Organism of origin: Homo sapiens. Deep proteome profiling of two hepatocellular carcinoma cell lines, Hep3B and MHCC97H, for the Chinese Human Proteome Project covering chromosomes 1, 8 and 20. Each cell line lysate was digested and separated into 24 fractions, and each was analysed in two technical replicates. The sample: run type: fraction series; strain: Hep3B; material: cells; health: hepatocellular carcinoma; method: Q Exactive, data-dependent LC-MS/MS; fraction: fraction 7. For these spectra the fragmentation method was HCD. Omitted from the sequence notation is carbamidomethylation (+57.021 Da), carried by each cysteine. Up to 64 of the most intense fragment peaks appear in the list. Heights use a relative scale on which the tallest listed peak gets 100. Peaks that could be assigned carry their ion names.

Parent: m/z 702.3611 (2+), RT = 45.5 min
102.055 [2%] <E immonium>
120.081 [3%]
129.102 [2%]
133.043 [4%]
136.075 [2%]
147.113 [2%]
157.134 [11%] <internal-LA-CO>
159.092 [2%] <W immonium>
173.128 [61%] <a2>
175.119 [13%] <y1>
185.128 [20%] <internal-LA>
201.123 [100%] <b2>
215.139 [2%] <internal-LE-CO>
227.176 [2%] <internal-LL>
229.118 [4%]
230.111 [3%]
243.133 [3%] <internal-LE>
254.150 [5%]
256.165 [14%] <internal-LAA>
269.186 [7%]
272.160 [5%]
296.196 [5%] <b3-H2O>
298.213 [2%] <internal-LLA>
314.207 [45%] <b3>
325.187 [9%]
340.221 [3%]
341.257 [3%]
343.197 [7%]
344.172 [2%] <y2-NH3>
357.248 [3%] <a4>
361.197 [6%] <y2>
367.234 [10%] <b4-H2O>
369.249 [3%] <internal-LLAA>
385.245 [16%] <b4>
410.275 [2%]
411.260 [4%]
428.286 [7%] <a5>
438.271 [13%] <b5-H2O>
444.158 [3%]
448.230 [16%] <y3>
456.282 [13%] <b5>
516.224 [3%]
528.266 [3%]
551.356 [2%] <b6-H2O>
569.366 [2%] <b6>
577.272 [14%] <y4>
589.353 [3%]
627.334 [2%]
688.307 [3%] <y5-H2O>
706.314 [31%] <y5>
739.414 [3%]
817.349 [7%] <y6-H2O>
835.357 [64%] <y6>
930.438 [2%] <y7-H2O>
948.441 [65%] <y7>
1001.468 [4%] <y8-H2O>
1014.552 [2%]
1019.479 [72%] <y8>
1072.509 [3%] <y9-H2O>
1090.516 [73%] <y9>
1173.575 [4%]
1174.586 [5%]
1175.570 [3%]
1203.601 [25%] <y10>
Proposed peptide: SLLAALEEESWR, probability 99%
Modifications: none
Chemical formula: C62H98N16O21
Theoretical neutral mass: 1402.7092 Da
Organism: Homo sapiens